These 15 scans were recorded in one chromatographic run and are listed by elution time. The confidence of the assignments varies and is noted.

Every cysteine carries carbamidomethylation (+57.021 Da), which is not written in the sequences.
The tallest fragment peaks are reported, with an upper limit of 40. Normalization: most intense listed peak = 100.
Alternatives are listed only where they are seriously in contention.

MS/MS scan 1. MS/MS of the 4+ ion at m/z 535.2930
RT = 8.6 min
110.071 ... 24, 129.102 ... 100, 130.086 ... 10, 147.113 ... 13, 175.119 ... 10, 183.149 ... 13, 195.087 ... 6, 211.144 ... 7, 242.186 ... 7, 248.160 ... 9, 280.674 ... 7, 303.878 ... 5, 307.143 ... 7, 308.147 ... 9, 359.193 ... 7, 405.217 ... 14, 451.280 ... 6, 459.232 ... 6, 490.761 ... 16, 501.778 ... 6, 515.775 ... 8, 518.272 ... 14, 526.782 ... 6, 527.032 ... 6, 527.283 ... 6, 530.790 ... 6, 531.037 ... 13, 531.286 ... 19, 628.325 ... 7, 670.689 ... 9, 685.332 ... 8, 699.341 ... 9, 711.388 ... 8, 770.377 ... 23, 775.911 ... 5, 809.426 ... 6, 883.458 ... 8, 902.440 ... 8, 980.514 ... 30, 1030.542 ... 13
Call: KKGHHEAEIKPLAQS(+27.99)HATK
ID confidence: 50%
Other candidates: KKGHHEAELKPLAQS(+27.99)HATK 35%
Measured neutral mass: 2137.143 Da
Peaks accounted for, taking the likeliest candidate:
* 110.071 = H immonium
* 129.102 = b2^2
* 130.086 = y1-NH3
* 147.113 = y1
* 183.149 = internal PL-CO
* 195.087 = internal GH
* 211.144 = internal PL
* 242.186 = internal IK
* 248.160 = y2
* 359.193 = b6^2
* 451.280 = b4
* 459.232 = b8^2
* 490.761 = y9^2
* 515.775 = b9^2
* 530.790 = prec-H2O^4
* 531.037 = prec-NH3^4
* 531.286 = prec-NH3^4 M+1
* 670.689 = y18^3
* 699.341 = y6
* 711.388 = y13^2
* 770.377 = y7
* 775.911 = y14^2
* 883.458 = y8
* 980.514 = y9
* 1030.542 = b9

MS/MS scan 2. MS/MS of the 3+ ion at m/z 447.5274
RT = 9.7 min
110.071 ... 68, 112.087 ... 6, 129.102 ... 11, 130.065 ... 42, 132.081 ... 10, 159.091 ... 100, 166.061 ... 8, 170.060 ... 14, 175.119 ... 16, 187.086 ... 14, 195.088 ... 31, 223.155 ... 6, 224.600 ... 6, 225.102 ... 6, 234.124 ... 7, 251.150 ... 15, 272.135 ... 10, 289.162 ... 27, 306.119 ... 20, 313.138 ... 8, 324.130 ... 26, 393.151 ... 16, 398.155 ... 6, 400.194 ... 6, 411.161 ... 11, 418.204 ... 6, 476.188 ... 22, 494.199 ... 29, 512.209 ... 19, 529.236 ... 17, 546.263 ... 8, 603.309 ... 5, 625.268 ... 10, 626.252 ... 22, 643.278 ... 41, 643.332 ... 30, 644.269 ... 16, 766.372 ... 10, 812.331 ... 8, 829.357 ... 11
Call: HGESTWN(-17.03)QENR
ID confidence: 75%
Other candidates: none
Measured neutral mass: 1339.560 Da
Peaks accounted for:
* 110.071 = H immonium
* 112.087 = R-NH3 immonium
* 159.091 = W immonium
* 175.119 = y1
* 195.088 = b2
* 272.135 = y2-NH3
* 289.162 = y2
* 306.119 = b3-H2O
* 313.138 = y5-H2O^2
* 324.130 = b3
* 393.151 = b4-H2O
* 398.155 = b7^2
* 400.194 = y3-H2O
* 411.161 = b4
* 418.204 = y3
* 494.199 = b5-H2O
* 512.209 = b5
* 529.236 = y4-NH3
* 546.263 = y4
* 625.268 = y5-H2O
* 626.252 = y5-NH3
* 643.278 = y5
* 812.331 = y6-NH3
* 829.357 = y6

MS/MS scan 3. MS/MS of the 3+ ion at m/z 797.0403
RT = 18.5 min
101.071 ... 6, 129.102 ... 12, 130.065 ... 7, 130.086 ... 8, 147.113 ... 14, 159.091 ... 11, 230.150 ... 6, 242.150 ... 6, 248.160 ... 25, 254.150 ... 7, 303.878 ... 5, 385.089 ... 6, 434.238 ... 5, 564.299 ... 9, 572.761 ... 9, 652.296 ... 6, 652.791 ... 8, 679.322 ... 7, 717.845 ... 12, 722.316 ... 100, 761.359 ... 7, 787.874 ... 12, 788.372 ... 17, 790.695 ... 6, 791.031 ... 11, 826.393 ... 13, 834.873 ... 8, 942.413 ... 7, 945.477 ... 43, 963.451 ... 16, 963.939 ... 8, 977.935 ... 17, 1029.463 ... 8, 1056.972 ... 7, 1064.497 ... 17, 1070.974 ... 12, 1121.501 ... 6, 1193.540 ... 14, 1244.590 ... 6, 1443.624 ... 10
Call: RRETEPSCQPSDPGASQAWTK isolated at M+1
ID confidence: 90%
Other candidates: none
Modified residues: only the fixed ones
Share of listed intensity explained: 63%
Measured neutral mass: 2388.099 Da (M+1 peak)
Peaks accounted for:
* 101.071 = Q immonium
* 129.102 = y1-H2O
* 130.086 = y1-NH3
* 147.113 = y1
* 159.091 = W immonium
* 230.150 = y2-H2O
* 248.160 = y2
* 434.238 = y3
* 572.761 = b9^2
* 722.316 = b12^2
* 790.695 = prec-H2O^3
* 791.031 = prec-NH3^3
* 834.873 = b15^2
* 942.413 = b17^2
* 945.477 = y9
* 977.935 = b18^2
* 1070.974 = b19^2
* 1121.501 = b20^2
* 1244.590 = y12
* 1443.624 = b12

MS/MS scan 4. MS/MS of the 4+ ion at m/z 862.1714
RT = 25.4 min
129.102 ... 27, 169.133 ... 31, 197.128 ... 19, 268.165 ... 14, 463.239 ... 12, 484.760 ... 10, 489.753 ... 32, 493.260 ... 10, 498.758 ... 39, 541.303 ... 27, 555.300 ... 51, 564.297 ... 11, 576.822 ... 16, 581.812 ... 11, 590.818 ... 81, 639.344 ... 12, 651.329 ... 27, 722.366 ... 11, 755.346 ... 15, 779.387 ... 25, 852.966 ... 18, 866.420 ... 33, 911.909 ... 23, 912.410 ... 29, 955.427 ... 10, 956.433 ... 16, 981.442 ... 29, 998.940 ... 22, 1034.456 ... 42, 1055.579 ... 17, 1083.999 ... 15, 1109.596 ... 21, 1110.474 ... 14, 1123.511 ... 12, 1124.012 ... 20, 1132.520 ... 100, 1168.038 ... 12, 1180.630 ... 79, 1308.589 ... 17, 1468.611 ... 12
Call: KVDGISHTSALAPVASSPKECPTEDSGASATASSK isolated at M+2
ID confidence: 99%
Other candidates: none
Modified residues: only the fixed ones
Share of listed intensity explained: 88%
Measured neutral mass: 3444.656 Da (M+2 peak)
Peaks accounted for:
* 129.102 = y1-H2O
* 169.133 = internal PV-CO
* 197.128 = internal PV
* 268.165 = internal APV
* 463.239 = b9^2
* 489.753 = b10-H2O^2
* 493.260 = y5
* 498.758 = b10^2
* 555.300 = b11^2
* 564.297 = y6
* 581.812 = b12-H2O^2
* 590.818 = b12^2
* 639.344 = b13^2
* 651.329 = y7
* 722.366 = y8
* 755.346 = y23^3
* 779.387 = y9
* 866.420 = y10
* 911.909 = y18^2
* 912.410 = y18^2 M+1
* 955.427 = y19^2
* 981.442 = y11
* 998.940 = y20^2
* 1034.456 = y21^2
* 1083.999 = y22^2
* 1109.596 = b11
* 1123.511 = y23-H2O^2
* 1124.012 = y23-NH3^2
* 1132.520 = y23^2
* 1168.038 = y24^2
* 1180.630 = b12
* 1308.589 = y14
* 1468.611 = y15

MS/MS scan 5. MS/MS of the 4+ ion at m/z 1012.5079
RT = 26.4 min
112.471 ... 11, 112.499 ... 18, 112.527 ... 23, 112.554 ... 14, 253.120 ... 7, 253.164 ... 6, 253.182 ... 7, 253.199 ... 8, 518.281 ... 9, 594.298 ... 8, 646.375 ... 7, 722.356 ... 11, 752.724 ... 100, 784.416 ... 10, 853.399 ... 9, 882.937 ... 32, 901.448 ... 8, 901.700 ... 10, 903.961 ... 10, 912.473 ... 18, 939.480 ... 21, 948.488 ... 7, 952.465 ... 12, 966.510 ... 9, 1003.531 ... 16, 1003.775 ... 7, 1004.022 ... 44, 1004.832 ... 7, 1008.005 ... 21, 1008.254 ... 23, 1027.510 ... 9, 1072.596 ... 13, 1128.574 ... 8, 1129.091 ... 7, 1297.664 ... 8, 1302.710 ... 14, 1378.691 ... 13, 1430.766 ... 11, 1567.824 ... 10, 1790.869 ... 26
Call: VKTDRPLPEN(+0.98)PYHSRPRPDPSPEIEGDLQPATHGSR
ID confidence: 30%
Other candidates: none
Measured neutral mass: 4046.002 Da
Peaks accounted for:
* 948.488 = y9-H2O
* 966.510 = y9
* 1008.005 = prec-H2O^4
* 1008.254 = prec-NH3^4
* 1128.574 = y21^2
* 1129.091 = b19^2
* 1790.869 = y17

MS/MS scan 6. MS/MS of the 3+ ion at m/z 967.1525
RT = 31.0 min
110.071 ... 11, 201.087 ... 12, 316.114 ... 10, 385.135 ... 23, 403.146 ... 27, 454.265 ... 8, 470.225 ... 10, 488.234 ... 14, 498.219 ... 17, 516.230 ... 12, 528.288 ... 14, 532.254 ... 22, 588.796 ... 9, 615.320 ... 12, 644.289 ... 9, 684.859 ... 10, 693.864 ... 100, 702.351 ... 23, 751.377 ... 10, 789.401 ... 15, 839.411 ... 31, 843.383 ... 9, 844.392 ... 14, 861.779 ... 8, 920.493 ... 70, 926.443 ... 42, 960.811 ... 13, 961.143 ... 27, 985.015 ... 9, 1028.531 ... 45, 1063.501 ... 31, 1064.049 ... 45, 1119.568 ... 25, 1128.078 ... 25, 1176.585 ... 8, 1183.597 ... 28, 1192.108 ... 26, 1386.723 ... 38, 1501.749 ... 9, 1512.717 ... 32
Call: AEDSIQQASEPLKDPLLHSHSSPAGQR isolated at M+1
ID confidence: 99%
Other candidates: none
Modified residues: none
Share of listed intensity explained: 97%
Measured neutral mass: 2898.436 Da (M+1 peak)
Peaks accounted for:
* 110.071 = H immonium
* 201.087 = b2
* 316.114 = b3
* 385.135 = b4-H2O
* 403.146 = b4
* 454.265 = internal PLKD
* 488.234 = a5
* 498.219 = b5-H2O
* 516.230 = b5
* 528.288 = y5
* 532.254 = y10^2
* 588.796 = y11^2
* 615.320 = y6
* 644.289 = b6
* 684.859 = y13-H2O^2
* 693.864 = y13^2
* 702.351 = y7
* 751.377 = y14^2
* 839.411 = y8
* 843.383 = b8
* 844.392 = b8 M+1
* 861.779 = y24^3
* 920.493 = y17^2
* 926.443 = y9
* 960.811 = prec-H2O^3
* 961.143 = prec-NH3^3
* 985.015 = y18^2
* 1028.531 = y19^2
* 1063.501 = y10
* 1064.049 = y20^2
* 1119.568 = y21-NH3^2
* 1128.078 = y21^2
* 1176.585 = y11
* 1183.597 = y22-NH3^2
* 1192.108 = y22^2
* 1386.723 = y13
* 1501.749 = y14
* 1512.717 = b14

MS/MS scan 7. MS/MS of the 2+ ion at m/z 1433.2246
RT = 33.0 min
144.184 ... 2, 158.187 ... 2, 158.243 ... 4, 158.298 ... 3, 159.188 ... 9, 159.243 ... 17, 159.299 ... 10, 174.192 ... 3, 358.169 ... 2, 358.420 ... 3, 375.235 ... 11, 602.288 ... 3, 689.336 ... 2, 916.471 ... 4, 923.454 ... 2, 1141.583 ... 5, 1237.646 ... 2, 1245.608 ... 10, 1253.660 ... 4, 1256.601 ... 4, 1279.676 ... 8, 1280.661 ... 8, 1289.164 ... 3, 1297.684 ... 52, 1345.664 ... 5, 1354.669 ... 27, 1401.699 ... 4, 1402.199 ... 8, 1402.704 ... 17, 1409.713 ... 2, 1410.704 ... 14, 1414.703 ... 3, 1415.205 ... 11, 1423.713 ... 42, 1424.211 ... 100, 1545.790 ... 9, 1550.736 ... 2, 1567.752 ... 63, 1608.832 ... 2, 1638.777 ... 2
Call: ASEASRPIMAQNPVDAPGRPEVTDVTR isolated at M+1
ID confidence: 90%
Other candidates: none
Modified residues: none
Share of listed intensity explained: 66%
Measured neutral mass: 2864.435 Da (M+1 peak)
Peaks accounted for:
* 375.235 = y3
* 602.288 = b6
* 916.471 = y8
* 1245.608 = b24^2
* 1256.601 = b12
* 1279.676 = y12-H2O
* 1280.661 = y12-NH3
* 1289.164 = y24^2
* 1297.684 = y12
* 1345.664 = b26^2
* 1423.713 = prec-H2O^2
* 1424.211 = prec-NH3^2
* 1550.736 = b15-NH3
* 1567.752 = b15
* 1608.832 = y15
* 1638.777 = b16

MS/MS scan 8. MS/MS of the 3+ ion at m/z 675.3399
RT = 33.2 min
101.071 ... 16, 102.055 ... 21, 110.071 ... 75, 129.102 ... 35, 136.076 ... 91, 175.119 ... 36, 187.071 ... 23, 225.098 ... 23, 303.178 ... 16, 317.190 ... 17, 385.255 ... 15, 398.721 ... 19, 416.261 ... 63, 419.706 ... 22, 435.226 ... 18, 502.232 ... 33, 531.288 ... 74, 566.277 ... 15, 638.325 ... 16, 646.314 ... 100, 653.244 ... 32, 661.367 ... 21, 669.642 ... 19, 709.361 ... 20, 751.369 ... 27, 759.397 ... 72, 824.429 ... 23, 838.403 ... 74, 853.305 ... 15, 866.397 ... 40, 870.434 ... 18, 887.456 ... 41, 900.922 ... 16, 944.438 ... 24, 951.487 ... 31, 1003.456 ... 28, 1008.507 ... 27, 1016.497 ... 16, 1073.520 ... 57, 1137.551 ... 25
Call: KHADSVAELGEQIDS(+27.99)LQR
ID confidence: 90%
Other candidates: none
Modified residues: formylation on S15
Precursor error: +0.4 ppm
Share of listed intensity explained: 64%
Measured neutral mass: 2022.998 Da
Peaks accounted for:
* 101.071 = Q immonium
* 102.055 = E immonium
* 110.071 = H immonium
* 175.119 = y1
* 187.071 = internal AD
* 303.178 = y2
* 416.261 = y3
* 419.706 = b8^2
* 435.226 = y7-H2O^2
* 531.288 = y4
* 638.325 = b6
* 646.314 = y5
* 709.361 = b7
* 759.397 = y6
* 838.403 = b8
* 870.434 = y7-NH3
* 887.456 = y7
* 951.487 = b9
* 1008.507 = b10
* 1016.497 = y8
* 1073.520 = y9
* 1137.551 = b11

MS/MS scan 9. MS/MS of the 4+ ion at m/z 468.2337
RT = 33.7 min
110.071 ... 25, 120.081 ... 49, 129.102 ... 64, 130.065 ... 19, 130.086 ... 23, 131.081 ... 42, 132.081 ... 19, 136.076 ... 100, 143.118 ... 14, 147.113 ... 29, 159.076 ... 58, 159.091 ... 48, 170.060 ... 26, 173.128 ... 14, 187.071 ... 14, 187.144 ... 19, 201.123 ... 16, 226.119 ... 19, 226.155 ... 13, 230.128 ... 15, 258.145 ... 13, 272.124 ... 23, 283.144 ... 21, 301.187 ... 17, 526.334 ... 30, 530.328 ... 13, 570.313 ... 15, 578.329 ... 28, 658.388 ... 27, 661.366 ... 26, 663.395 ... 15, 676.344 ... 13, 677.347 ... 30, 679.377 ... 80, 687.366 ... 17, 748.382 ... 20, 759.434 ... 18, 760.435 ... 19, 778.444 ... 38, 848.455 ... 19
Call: DGVYFM(+15.99)YEALHGPPKK isolated at M+2
ID confidence: 90%
Other candidates: none
Modified residues: oxidation on M6
Share of listed intensity explained: 34%
Measured neutral mass: 1868.906 Da (M+2 peak)
Peaks accounted for:
* 110.071 = H immonium
* 120.081 = F immonium
* 129.102 = y1-H2O
* 130.086 = y1-NH3
* 136.076 = Y immonium
* 147.113 = y1
* 272.124 = b3
* 526.334 = y5
* 570.313 = y10^2
* 663.395 = y6

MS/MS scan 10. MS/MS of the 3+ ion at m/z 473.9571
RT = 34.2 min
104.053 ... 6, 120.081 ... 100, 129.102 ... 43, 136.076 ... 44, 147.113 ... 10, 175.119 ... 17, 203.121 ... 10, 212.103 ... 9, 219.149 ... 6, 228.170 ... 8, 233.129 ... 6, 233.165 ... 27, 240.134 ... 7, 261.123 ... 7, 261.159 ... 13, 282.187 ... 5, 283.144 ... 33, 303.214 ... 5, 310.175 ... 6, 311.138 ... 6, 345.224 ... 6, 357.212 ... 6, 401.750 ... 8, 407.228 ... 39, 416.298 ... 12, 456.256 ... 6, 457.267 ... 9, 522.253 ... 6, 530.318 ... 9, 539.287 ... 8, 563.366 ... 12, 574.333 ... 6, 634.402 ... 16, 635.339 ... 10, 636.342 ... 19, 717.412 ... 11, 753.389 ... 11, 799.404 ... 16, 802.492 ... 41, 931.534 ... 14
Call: LFVKEPAAFLKR isolated at M+1
ID confidence: 99%
Other candidates: none
Modified residues: none
Share of listed intensity explained: 49%
Measured neutral mass: 1418.849 Da (M+1 peak)
Peaks accounted for:
* 120.081 = F immonium
* 175.119 = y1
* 228.170 = internal VK
* 233.165 = a2
* 240.134 = internal PAA
* 261.159 = b2
* 282.187 = y4^2
* 303.214 = y2
* 357.212 = internal VKE
* 401.750 = y7^2
* 416.298 = y3
* 457.267 = y8-H2O^2
* 530.318 = y9^2
* 563.366 = y4
* 634.402 = y5
* 802.492 = y7
* 931.534 = y8

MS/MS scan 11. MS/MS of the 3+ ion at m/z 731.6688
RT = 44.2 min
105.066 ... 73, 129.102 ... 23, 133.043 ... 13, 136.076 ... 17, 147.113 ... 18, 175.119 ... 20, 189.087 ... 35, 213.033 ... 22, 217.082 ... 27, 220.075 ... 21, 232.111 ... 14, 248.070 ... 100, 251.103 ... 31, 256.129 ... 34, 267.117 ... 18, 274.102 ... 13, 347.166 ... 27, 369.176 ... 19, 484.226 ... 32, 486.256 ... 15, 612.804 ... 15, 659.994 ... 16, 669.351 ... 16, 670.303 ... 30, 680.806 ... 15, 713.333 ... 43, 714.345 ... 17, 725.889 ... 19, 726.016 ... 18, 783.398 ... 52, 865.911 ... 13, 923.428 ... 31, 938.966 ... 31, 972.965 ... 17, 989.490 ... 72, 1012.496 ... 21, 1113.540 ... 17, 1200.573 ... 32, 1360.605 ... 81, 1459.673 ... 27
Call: SCVN(+0.98)GTLVCSTTQLWHGDR isolated at M+1
ID confidence: 90%
Other candidates: none
Modified residues: deamidation on N4
Share of listed intensity explained: 45%
Measured neutral mass: 2191.985 Da (M+1 peak)
Peaks accounted for:
* 133.043 = C(cam) immonium
* 175.119 = y1
* 189.087 = internal ST
* 220.075 = a2
* 248.070 = b2
* 274.102 = internal N(+0.98)GT
* 347.166 = y3
* 484.226 = y4
* 670.303 = y5
* 680.806 = y11^2
* 865.911 = y15^2
* 972.965 = y17^2
* 1012.496 = y8
* 1113.540 = y9
* 1200.573 = y10
* 1360.605 = y11
* 1459.673 = y12

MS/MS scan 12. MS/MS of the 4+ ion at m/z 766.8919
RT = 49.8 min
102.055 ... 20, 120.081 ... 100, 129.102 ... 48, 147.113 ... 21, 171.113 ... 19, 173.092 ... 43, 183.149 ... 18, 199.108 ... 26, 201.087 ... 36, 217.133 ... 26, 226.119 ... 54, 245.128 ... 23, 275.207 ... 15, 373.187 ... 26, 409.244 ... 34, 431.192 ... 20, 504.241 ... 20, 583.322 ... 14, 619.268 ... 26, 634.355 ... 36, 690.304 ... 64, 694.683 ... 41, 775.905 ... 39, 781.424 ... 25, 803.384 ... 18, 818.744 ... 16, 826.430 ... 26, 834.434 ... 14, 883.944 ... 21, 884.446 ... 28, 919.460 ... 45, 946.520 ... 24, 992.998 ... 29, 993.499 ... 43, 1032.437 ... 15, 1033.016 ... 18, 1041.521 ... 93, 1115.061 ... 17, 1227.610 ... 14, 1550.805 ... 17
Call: AEPTPLPQFPFADTPDTYKSEAGVEVKK isolated at M+2
ID confidence: 90%
Other candidates: none
Modified residues: none
Share of listed intensity explained: 85%
Measured neutral mass: 3063.538 Da (M+2 peak)
Peaks accounted for:
* 102.055 = E immonium
* 120.081 = F immonium
* 129.102 = y1-H2O
* 147.113 = y1
* 171.113 = internal PT-CO
* 173.092 = a2
* 199.108 = internal PT
* 201.087 = b2
* 217.133 = internal FP-CO
* 226.119 = internal PQ
* 245.128 = internal FP
* 275.207 = y2
* 373.187 = internal PQF
* 409.244 = internal PTPL
* 431.192 = internal PFAD
* 583.322 = internal PLPQF
* 634.355 = internal PTPLPQ
* 694.683 = y19^3
* 775.905 = y14^2
* 818.744 = y22^3
* 826.430 = y15^2
* 834.434 = b8
* 883.944 = y16^2
* 884.446 = y16^2 M+1
* 919.460 = y17^2
* 946.520 = y9
* 992.998 = y18^2
* 993.499 = y18^2 M+1
* 1033.016 = y19-NH3^2
* 1041.521 = y19^2
* 1115.061 = y20^2
* 1227.610 = y22^2
* 1550.805 = y14

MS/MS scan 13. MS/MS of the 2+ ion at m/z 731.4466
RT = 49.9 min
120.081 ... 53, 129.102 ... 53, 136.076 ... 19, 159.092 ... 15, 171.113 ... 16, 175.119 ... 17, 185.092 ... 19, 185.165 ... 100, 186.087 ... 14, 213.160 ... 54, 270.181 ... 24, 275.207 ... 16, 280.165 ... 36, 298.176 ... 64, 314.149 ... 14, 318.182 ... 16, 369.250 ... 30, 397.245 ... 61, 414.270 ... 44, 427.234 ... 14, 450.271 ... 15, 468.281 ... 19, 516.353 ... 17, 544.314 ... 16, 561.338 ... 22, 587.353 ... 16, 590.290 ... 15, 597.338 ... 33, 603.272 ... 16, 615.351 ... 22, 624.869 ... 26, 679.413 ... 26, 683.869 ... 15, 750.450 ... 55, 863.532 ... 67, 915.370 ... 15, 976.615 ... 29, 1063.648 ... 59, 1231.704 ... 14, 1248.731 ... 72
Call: LVGQSIIAYLQKK isolated at M+1
ID confidence: 99%
Other candidates: none
Modified residues: none
Share of listed intensity explained: 53%
Measured neutral mass: 1460.879 Da (M+1 peak)
Peaks accounted for:
* 129.102 = y1-H2O
* 136.076 = Y immonium
* 185.165 = a2
* 186.087 = internal GQ
* 213.160 = b2
* 270.181 = b3
* 275.207 = y2
* 516.353 = y4
* 587.353 = y10-H2O^2
* 624.869 = y11^2
* 679.413 = y5
* 750.450 = y6
* 863.532 = y7
* 976.615 = y8
* 1063.648 = y9
* 1231.704 = y11-NH3
* 1248.731 = y11

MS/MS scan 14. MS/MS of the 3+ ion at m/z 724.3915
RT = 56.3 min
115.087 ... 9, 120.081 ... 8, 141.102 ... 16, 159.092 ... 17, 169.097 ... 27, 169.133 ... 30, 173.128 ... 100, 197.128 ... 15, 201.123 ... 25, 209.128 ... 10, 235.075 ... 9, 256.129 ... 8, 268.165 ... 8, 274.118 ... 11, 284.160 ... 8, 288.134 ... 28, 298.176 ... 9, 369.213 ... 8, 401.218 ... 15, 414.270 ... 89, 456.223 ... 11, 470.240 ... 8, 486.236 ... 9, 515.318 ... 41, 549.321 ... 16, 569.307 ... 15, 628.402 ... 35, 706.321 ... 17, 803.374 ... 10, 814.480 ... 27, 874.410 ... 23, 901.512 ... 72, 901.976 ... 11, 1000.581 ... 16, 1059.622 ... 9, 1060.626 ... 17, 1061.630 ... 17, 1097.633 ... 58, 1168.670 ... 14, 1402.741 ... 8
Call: SLPAPW(+3.99)LSM(+15.99)APVSWITPGLK
ID confidence: 85%
Other candidates: none
Modified residues: oxidation to kynurenine on W6 and oxidation on M9
Precursor error: +1.4 ppm
Share of listed intensity explained: 87%
Measured neutral mass: 2170.153 Da
Peaks accounted for:
* 141.102 = internal PA-CO
* 159.092 = W immonium
* 169.097 = internal PA
* 169.133 = internal PV-CO
* 173.128 = a2
* 197.128 = internal PV
* 201.123 = b2
* 235.075 = internal SM(+15.99)
* 256.129 = internal TPG
* 268.165 = internal APV
* 274.118 = internal SW
* 284.160 = internal PVS
* 288.134 = internal PW(+3.99)
* 298.176 = b3
* 369.213 = b4
* 401.218 = internal PW(+3.99)L
* 414.270 = y4
* 456.223 = internal PAPW(+3.99)
* 470.240 = internal PVSW
* 515.318 = y5
* 549.321 = y10^2
* 569.307 = internal PAPW(+3.99)L
* 628.402 = y6
* 706.321 = internal PW(+3.99)LSM(+15.99)A
* 814.480 = y7
* 901.512 = y8
* 901.976 = y16^2
* 1000.581 = y9
* 1097.633 = y10
* 1168.670 = y11
* 1402.741 = y13

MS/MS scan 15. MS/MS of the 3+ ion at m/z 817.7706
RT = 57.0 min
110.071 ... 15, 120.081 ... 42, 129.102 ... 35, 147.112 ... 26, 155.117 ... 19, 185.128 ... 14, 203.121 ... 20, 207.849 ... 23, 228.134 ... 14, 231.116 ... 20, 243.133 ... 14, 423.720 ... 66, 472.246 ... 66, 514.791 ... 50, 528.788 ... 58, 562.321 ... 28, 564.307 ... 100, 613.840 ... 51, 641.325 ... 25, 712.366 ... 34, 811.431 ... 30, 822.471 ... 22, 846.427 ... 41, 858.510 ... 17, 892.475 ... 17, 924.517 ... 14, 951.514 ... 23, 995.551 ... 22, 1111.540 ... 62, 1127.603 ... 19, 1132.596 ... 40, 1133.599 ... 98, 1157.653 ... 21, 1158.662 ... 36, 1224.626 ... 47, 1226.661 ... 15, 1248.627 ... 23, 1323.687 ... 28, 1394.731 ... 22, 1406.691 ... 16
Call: HRHSITNPLAVLCEFISQSIK isolated at M+1
ID confidence: 99%
Other candidates: none
Modified residues: only the fixed ones
Share of listed intensity explained: 61%
Measured neutral mass: 2450.290 Da (M+1 peak)
Peaks accounted for:
* 110.071 = H immonium
* 120.081 = F immonium
* 129.102 = y1-H2O
* 147.112 = y1
* 185.128 = internal LA
* 423.720 = b7^2
* 472.246 = b8^2
* 528.788 = b9^2
* 562.321 = y5
* 564.307 = b10^2
* 613.840 = b11^2
* 811.431 = prec-H2O^3
* 822.471 = y7
* 846.427 = b7
* 951.514 = y8
* 1111.540 = y9
* 1127.603 = b10
* 1224.626 = y10
* 1226.661 = b11
* 1323.687 = y11
* 1394.731 = y12

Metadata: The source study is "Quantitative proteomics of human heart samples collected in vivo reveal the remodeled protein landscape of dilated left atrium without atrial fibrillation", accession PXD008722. Derived from Homo sapiens. The sample: material: right atrium biopsy; clinical group: mitral valve regurgitation; fraction: 7. Digestion: trypsin. Spectra from Q Exactive, fragmentation method HCD.